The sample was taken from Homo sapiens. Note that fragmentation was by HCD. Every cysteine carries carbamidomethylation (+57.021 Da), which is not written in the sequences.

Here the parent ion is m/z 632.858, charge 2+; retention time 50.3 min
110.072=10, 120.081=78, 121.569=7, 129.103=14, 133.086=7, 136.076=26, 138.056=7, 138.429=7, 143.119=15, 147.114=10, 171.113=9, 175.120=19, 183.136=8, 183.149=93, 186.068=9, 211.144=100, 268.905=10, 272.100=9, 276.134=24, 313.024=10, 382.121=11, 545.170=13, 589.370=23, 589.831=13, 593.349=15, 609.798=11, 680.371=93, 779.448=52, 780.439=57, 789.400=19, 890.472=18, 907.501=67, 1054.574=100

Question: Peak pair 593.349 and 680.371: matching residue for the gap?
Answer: The gap amounts to 87.022; the matching residue is serine (S) at residue mass 87.032.

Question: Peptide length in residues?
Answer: Peptide length = 11 residues.

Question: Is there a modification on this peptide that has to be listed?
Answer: The answer is no.

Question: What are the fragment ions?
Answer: [(120.081, "F immonium"), (175.120, "y_1"), (183.149, "a_2"), (211.144, "b_2"), (276.134, "internal FQ"), (593.349, "y_5"), (680.371, "y_6"), (779.448, "y_7"), (890.472, "y_8-NH3"), (907.501, "y_8"), (1054.574, "y_9")]

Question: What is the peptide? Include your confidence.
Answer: PLFQVSGFLTR - 99%

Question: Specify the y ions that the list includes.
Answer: y1, y5, y6, y7, y8 and y9.

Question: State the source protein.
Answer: Oxidative stress-induced growth inhibitor 1 (OSGIN1, Q9UJX0), residues 218 to 228.